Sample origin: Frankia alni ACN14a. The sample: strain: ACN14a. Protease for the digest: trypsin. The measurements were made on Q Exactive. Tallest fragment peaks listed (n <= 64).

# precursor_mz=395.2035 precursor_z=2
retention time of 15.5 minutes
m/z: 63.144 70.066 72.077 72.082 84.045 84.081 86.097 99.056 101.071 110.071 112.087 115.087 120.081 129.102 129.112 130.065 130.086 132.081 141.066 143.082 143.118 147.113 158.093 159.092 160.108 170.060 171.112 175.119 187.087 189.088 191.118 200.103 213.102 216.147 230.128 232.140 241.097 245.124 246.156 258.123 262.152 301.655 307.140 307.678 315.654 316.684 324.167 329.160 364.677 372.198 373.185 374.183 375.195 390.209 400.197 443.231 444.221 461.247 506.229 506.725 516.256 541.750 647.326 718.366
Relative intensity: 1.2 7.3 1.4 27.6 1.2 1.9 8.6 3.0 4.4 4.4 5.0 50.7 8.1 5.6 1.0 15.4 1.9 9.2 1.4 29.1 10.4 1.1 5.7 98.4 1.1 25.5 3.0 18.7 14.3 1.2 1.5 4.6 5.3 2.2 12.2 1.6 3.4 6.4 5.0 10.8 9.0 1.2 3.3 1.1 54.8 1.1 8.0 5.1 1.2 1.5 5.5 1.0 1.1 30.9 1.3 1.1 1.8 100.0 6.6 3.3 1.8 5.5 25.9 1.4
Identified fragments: 84.045 = imm(Q-NH3); 101.071 = imm(Q); 112.087 = imm(R-NH3); 115.087 = a2; 129.112 = imm(R); 143.082 = b2; 158.093 = y1-NH3; 159.092 = imm(W); 175.119 = y1; 200.103 = int. AQ; 230.128 = int. AW-CO; 245.124 = y2-NH3; 258.123 = int. AW; 262.152 = y2; 315.654 = y5-NH3++; 324.167 = y5++; 329.160 = b3; 372.198 = y3-H2O; 373.185 = y3-NH3; 390.209 = y3; 400.197 = b4; 444.221 = y4-NH3; 461.247 = y4; 647.326 = y5; 718.366 = y6
Proposed sequence: AAWAQSR (confidence 99%)
Theoretical neutral mass: 788.3929 Da; Precursor error: -0.6 ppm; Matched intensity: 71%; Bond coverage: 6 of 6; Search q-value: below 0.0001; Neutral mass: 788.392 Da